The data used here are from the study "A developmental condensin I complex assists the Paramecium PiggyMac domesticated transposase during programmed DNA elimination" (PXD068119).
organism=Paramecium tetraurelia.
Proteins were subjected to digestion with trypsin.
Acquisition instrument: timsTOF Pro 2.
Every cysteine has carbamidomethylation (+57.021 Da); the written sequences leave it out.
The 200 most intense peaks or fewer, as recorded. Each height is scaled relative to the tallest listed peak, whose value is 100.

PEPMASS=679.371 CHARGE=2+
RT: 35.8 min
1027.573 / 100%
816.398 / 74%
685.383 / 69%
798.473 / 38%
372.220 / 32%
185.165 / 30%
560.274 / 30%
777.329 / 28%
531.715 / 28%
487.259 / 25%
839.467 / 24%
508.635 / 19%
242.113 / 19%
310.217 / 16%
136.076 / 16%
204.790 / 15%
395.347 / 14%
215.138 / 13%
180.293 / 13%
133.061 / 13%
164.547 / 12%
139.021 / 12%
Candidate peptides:
1. ASTATQLVVDGPAK - 0.90
Formula: C58H100N16O21
Calculated mass: 1356.7249 Da
Intensity explained: 49%
Backbone bonds with an ion: 5 of 13
Neutral mass: 1356.727 Da
Residues the ladder does not order: A1-A4, T5-Q6, G11-K14
Matched peaks: 372.220: y4 | 487.259: y5 | 685.383: y7 | 798.473: y8 | 1027.573: y10 | 560.274: b6 | 242.113: b3-H2O